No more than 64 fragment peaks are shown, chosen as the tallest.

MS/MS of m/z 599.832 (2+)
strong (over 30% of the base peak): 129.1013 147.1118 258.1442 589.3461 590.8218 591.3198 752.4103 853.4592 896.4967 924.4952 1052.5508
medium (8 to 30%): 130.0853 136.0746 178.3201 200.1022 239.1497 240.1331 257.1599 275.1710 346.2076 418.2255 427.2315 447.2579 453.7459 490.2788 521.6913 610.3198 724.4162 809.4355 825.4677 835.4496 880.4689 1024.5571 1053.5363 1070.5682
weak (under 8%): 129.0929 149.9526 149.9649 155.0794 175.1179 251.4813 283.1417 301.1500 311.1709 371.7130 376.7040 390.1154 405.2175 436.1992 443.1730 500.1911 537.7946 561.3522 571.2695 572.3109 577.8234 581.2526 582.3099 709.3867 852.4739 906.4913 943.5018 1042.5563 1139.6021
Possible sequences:
- RVAYVYTAQK (0.99)
Modified residues: none | Elemental formula: C55H87N15O15 | Monoisotopic mass: 1197.6506 Da | Backbone bonds with an ion: 7 of 9 | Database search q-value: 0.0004
Matched peaks: 129.1013: y1-H2O; 130.0853: y1-NH3; 136.0746: Y immonium; 147.1118: y1; 200.1022: int AQ; 239.1497: b2-NH3; 257.1599: y2-H2O; 258.1442: y2-NH3; 275.1710: y2; 283.1417: int TAQ-H2O; 301.1500: int TAQ; 346.2076: y3; 376.7040: b6++; 418.2255: b7-H2O++; 427.2315: b7++; 447.2579: y4; 453.7459: b8-H2O++; 490.2788: b4; 561.3522: a5; 589.3461: b5; 590.8218: p-H2O++; 591.3198: p-NH3++; 610.3198: y5; 709.3867: y6; 724.4162: a6; 752.4103: b6; 825.4677: a7; 835.4496: b7-H2O; 853.4592: b7; 896.4967: a8; 906.4913: b8-H2O; 924.4952: b8; 1024.5571: y9-H2O; 1042.5563: y9; 1052.5508: b9

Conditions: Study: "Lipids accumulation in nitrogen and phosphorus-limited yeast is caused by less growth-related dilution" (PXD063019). The study covers Yarrowia lipolytica and Rhodotorula toruloides. The sample: strain: IFO0880; material: cells; method: label-free data-dependent acquisition, Orbitrap Fusion Lumos. Cleavage enzyme: trypsin. Acquired with HCD fragmentation.